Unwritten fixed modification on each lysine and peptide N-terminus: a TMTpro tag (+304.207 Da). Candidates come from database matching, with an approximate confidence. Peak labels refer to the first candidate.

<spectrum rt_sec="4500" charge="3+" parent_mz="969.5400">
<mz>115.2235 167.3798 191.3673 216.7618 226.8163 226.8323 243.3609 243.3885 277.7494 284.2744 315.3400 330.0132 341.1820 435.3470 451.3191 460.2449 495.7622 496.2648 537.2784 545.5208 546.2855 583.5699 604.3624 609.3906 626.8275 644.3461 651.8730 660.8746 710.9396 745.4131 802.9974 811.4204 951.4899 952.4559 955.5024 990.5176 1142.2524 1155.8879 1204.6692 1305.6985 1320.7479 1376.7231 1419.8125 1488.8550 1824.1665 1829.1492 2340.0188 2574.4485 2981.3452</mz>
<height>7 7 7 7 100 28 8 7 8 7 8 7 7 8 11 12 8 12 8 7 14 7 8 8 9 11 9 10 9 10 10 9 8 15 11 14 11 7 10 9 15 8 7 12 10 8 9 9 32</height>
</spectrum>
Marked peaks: 451.3191 y(1)+; 604.3624 b(3)+; 609.3906 y(3)+; 651.8730 y(11)-H2O++; 660.8746 y(11)++; 990.5176 b(7)+; 1305.6985 b(10)+; 1320.7479 y(11)+
Sequence: DALSNNATLTLPAPGTANSLAGTK, probability 0.90
Mods: only the fixed ones; Error: -0.8 ppm; Intensity explained: 14%; Bond coverage: 6 of 23; Species: Bdellovibrio bacteriovorus; Observed mass: 2905.598 Da

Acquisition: Species: Bdellovibrio bacteriovorus HD100. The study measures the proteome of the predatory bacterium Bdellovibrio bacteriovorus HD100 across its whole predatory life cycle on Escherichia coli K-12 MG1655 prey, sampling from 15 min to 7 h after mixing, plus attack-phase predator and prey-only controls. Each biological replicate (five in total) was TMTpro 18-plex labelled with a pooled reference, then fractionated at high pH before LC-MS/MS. Sample details: strain: HD100 and K-12 MG1655; material: cell pellet; genotype: wild type; medium: Ca/HEPES buffer. Proteins were proteolysed with trypsin. MS used: Orbitrap Fusion Lumos.